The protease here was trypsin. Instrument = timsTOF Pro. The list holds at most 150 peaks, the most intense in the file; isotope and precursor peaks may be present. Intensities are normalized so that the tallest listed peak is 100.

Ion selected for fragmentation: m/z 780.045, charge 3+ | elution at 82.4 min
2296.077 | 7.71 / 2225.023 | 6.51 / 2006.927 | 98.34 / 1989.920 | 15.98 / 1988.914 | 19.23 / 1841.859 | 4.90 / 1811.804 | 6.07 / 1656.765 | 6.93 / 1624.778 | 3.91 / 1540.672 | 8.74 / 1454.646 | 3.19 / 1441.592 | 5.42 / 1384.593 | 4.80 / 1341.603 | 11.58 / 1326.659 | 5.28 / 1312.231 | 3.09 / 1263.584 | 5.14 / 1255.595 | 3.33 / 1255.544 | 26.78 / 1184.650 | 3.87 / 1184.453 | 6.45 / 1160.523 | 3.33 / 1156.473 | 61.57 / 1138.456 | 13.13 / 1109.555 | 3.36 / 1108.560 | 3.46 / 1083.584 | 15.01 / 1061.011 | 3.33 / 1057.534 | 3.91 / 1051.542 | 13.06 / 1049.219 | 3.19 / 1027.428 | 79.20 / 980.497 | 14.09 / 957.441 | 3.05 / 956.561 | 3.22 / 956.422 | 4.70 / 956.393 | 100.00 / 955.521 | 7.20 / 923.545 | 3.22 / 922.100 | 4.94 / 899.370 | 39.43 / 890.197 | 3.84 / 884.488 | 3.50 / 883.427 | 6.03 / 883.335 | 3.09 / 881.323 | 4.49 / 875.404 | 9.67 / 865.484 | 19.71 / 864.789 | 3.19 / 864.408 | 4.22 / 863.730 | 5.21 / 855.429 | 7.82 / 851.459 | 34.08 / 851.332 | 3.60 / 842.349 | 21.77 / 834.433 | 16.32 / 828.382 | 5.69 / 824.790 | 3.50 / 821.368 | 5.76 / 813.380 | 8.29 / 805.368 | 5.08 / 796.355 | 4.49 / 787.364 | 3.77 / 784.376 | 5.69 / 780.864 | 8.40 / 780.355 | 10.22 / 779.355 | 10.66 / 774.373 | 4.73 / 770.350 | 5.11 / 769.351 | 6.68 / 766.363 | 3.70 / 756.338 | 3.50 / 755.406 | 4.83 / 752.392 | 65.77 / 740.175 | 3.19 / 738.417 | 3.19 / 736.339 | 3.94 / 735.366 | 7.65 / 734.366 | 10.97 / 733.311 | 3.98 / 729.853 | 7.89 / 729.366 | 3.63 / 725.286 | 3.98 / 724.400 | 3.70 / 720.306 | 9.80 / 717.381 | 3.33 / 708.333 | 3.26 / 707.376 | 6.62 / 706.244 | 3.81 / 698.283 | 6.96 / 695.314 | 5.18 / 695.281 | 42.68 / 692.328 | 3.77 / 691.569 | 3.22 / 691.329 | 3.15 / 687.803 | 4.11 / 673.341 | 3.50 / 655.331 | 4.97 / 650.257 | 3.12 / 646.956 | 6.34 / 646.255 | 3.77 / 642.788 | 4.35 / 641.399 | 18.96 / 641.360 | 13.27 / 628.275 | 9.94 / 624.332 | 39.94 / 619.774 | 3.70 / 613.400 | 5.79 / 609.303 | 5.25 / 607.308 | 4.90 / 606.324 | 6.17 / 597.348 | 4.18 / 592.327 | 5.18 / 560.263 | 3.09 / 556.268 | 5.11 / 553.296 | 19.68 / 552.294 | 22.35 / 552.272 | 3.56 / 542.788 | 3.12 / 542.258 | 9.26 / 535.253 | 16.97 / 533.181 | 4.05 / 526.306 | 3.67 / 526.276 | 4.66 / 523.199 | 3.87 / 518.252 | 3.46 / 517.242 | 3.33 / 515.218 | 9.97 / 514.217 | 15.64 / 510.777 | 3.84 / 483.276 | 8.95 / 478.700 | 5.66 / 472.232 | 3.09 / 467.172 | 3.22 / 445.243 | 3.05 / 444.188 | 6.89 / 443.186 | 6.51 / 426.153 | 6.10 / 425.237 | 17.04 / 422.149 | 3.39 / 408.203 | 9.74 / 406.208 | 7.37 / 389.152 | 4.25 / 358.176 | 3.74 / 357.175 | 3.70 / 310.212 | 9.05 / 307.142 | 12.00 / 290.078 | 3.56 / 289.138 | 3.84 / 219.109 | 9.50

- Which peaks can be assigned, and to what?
  219.109: b2; 290.078: int C(+57.02)E; 307.142: y2; 310.212: int IPV; 357.175: int LDQ; 406.208: y3; 422.149: int GGFC(+57.02); 425.237: int PVLD; 443.186: int DQAQ; 478.700: y8^2; 514.217: y9^2; 517.242: y4-18; 535.253: y4; 553.296: int PVLDQ; 613.400: a6; 624.332: int PVLDQA; 628.275: y11^2; 641.399: b6; 695.281: y5; 738.417: b7-18; 774.373: p-17^3; 842.349: y6; 884.488: b8; 899.370: y7; 955.521: b9; 956.393: y8; 1027.428: y9; 1083.584: b10; 1138.456: y10-18; 1156.473: y10; 1255.544: y11; 1454.646: y13; 1988.914: y18-18; 1989.920: y18-18 M+1; 2006.927: y18

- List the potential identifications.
  AFIPVLDQAQVEAGGFC(+57.02)EVC(+57.02)K
Est. probability: 99%

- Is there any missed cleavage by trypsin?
  Zero missed sites.

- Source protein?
  Prosaposin isoform X1 (LOC106589952, A0A1S3Q7D0, Salmo salar), residues 406 to 426 (shared; other genes: 3).

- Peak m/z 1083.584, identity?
  That's b10 at m/z 1083.584, in other words the first 10 residues (AFIPVLDQAQ), charge 1+.

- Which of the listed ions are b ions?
  b2, b6, b8, b9 and b10.